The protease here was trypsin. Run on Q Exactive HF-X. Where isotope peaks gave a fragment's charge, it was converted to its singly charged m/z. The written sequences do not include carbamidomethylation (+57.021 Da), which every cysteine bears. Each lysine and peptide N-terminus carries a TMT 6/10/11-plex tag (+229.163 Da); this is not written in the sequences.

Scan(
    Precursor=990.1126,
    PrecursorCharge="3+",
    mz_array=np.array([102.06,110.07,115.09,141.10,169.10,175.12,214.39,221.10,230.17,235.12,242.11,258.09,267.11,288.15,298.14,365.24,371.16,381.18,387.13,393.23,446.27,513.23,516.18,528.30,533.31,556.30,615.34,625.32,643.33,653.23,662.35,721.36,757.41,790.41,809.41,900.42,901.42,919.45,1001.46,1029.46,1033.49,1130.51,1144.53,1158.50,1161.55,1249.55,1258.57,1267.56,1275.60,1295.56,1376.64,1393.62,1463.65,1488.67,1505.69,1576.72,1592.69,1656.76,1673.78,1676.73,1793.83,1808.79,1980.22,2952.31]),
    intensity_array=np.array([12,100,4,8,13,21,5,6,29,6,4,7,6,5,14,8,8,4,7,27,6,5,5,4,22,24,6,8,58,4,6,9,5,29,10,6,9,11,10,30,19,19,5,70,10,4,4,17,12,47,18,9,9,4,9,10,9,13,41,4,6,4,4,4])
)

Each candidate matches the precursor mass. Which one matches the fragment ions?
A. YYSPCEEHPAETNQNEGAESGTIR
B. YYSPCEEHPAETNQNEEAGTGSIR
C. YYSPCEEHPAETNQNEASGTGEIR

Chosen: A (YYSPCEEHPAETNQNEGAESGTIR). b and y ion matches: 22 for A, 20 for B and 19 for C.

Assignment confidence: 0.99
Labelled peaks: imm(E) at 102.06, imm(H) at 110.07, internal-PA-CO at 141.10, internal-PA at 169.10, y1 at 175.12, whole tag at 230.17, internal-HP at 235.12, internal-PC at 258.09, internal-EH at 267.11, internal-PAE at 298.14, a1 at 365.24, internal-PCE at 387.13, b1 at 393.23, y4 at 446.27, internal-PAETN at 513.23, internal-PCEE at 516.18, a2 at 528.30, y5 at 533.31, b2 at 556.30, a3 at 615.34, b3-H2O at 625.32, b3 at 643.33, internal-PCEEH at 653.23, y6 at 662.35, y8 at 790.41, b5 at 900.42, y9 at 919.45, a6 at 1001.46, b6 at 1029.46, y10 at 1033.49, a7 at 1130.51, y11-NH3 at 1144.53, b7 at 1158.50, y11 at 1161.55, y12-NH3 at 1258.57, a8 at 1267.56, y12 at 1275.60, b8 at 1295.56, y13 at 1376.64, b10 at 1463.65, y14-NH3 at 1488.67, y14 at 1505.69, y15 at 1576.72, b11 at 1592.69, y16-NH3 at 1656.76, y16 at 1673.78